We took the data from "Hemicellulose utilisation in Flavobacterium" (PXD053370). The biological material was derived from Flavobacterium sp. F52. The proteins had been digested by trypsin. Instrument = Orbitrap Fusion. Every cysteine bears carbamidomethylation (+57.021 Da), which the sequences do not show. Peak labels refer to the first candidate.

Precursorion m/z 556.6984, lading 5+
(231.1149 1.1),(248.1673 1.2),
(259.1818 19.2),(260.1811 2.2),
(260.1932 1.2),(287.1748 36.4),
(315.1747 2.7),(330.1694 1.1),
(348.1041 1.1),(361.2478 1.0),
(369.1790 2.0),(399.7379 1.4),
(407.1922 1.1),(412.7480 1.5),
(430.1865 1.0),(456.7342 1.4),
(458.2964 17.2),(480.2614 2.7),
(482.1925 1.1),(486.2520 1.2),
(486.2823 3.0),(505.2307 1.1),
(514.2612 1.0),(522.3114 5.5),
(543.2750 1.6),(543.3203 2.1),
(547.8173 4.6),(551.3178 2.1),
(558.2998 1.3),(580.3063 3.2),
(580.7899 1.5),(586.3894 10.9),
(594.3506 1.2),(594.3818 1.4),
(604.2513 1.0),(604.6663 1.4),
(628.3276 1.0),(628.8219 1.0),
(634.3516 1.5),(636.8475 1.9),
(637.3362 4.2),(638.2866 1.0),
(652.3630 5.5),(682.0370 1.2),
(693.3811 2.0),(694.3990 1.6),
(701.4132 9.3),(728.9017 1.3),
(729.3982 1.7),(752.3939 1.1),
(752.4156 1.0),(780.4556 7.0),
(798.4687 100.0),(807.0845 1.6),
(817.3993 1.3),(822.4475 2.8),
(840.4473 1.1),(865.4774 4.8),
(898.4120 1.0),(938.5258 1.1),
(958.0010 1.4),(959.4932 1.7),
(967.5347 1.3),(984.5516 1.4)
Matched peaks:
- y4, 522.3114
- y6, 694.3990
- y7, 822.4475
- y8²⁺, 480.2614
- y10²⁺, 580.3063
- y11²⁺, 636.8475
- y12²⁺, 693.3811
- y13²⁺, 728.9017
- y17²⁺, 958.0010
- y22³⁺, 840.4473
- b7, 865.4774
- y11-NH3²⁺, 628.3276
- y13²⁺ 13C, 729.3982
Putative peptide: IFTFLDKETIDALIAEHQTAPHLR (high, 90%)
Modifications: none | Chemical formula: C127H199N33O37 | Precursor error: -5.3 ppm | Explained intensity: 10% | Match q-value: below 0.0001 | Measured neutral mass: 2778.456 Da | Residues whose order the peaks leave open: I1-F2, T3-K7, E8-D11, A15-E16, T19-A20, P21-R24